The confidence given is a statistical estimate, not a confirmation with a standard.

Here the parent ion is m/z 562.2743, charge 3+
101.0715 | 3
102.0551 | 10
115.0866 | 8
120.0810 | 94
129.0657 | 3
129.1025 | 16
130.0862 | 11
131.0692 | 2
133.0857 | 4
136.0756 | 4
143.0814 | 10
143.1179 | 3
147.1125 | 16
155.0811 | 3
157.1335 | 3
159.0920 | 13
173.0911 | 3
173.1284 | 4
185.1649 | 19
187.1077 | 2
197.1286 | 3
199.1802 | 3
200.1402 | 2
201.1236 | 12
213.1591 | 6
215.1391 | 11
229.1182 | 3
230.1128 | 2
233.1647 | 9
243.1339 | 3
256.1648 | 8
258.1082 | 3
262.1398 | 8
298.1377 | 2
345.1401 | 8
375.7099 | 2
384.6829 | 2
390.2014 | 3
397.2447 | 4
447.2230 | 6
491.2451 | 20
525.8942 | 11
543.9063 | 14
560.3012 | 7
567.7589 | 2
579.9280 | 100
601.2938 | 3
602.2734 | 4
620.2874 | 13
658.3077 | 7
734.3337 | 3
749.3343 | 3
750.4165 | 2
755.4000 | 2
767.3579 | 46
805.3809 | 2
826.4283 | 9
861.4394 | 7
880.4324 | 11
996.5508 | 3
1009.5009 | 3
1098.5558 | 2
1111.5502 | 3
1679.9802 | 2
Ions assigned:
- imm. Q, 101.0715
- imm. E, 102.0551
- a2, 115.0866
- imm. F, 120.0810
- y1-H2O, 129.1025
- y1-NH3, 130.0862
- b2, 143.0814
- y1, 147.1125
- internal SL-CO, 173.1284
- internal SL, 201.1236
- internal LE-CO, 215.1391
- a3, 230.1128
- internal LE, 243.1339
- b3, 258.1082
- y2, 262.1398
- b4, 345.1401
- y3, 390.2014
- y4, 491.2451
- y5-H2O, 602.2734
- y5, 620.2874
- b7, 658.3077
- y6, 767.3579
- y7, 880.4324
- y8-H2O, 1009.5009
- y9, 1098.5558
Peptide: AAN(+0.98)SLEAFIFETQDK - 99%
Formula: C75H113N17O27
Mass error: +1.1 ppm
Explained intensity: 54%
Protein match: Hypoxia up-regulated protein 1 (HYOU1, Q9Y4L1)
Protein positions: 739-753
Species: Homo sapiens
Observed mass: 1683.801 Da
Residues whose order the peaks leave open: L5-E6

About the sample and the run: Sample source (organism): Homo sapiens. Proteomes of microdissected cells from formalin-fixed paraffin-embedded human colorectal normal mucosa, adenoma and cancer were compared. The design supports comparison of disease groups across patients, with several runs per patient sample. Sample details: material: colorectal tissue, microdissected cells (FFPE); clinical group: cancer. The enzyme used for digestion was trypsin. Fragmentation method: HCD.